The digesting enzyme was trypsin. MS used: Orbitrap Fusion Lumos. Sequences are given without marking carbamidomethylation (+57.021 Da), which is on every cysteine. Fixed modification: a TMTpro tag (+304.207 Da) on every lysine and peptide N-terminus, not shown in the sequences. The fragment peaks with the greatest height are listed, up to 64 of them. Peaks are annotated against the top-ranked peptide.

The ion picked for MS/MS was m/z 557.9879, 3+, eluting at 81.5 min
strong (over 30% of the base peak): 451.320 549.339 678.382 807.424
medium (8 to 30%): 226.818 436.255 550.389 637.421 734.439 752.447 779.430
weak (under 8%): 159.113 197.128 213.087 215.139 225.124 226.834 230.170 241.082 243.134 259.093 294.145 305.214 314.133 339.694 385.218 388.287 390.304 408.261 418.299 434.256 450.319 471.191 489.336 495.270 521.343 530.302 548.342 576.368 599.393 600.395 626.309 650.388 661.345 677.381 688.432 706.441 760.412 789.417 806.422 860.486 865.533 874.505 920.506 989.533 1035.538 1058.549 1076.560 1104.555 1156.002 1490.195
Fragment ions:
mz,ion
451.320,y1
550.389,y2
637.421,y3
752.447,y4
865.533,y5
436.255,b1
549.339,b2
678.382,b3
807.424,b4
920.506,b5
1035.538,b6
734.439,y4-H2O
789.417,b4-H2O
1104.555,b7-H2O
408.261,a1
521.343,a2
650.388,a3
779.430,a4
215.139,LE-CO internal
225.124,LE-H2O internal
241.082,EE-H2O internal
243.134,LE internal
259.093,EE internal
305.214,whole tag
Proposed peptide: MLEEIS[+27.9949]SVK
Certainty: strong
Modified residues: formylation on S6 | Chemical formula: C61[13C]14H128N12[15N]4O23S | Theoretical neutral mass: 1670.9410 Da | Precursor error: +0.5 ppm | Bonds covered: 8 of 8 | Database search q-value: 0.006